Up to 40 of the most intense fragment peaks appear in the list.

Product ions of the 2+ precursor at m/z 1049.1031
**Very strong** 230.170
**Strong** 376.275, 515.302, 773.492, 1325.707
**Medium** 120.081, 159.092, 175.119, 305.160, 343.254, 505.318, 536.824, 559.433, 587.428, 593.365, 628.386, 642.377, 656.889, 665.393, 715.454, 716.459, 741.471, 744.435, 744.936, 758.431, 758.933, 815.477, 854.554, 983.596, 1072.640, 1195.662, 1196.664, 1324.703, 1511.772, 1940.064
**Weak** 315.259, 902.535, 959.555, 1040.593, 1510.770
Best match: [TMT6plex]-K[TMT6plex]ADEGLISGWLFFR (almost certain)
Modifications: a TMT 6/10/11-plex tag on the N-terminus and a TMT 6/10/11-plex tag on K1; Monoisotopic mass: 2096.1824 Da; Precursor mass error: +4.4 ppm; Intensity explained: 59%; Backbone bonds with an ion: 9 of 13; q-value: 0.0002; Source protein: Calcium-transporting ATPase sarcoplasmic/endoplasmic reticulum type (SERCA, P22700); Taxon: Drosophila melanogaster; Precursor neutral mass: 2096.192 Da
Fragment matches: 230.17 intact tag, 1325.71 y11 M+1, 773.49 b3, 1324.70 y11, 587.43 b1, 175.12 y1, 665.39 b9++, 1196.66 y10 M+1, 1195.66 y10, 1511.77 y13 M+1, 758.93 b10++ M+1, 120.08 imm(F), 1072.64 b6, 758.43 b10++, 159.09 imm(W), 559.43 a1, 593.37 b7++, 305.16 y2-NH3, 1510.77 y13, 1040.59 prec-NH3++, 902.54 b4, 959.56 b5

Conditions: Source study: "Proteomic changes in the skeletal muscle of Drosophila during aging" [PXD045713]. The sample originates from Drosophila melanogaster. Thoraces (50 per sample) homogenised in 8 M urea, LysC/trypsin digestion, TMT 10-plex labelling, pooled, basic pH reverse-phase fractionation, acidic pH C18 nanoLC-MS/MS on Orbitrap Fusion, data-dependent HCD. The sample: run type: fraction series; strain: w1118; material: thorax (skeletal muscle), male; mixed conditions: age 1 week and 8 weeks; fraction: 14. The peptides come from proteins digested with trypsin. Spectra from Orbitrap Fusion, fragmentation method HCD.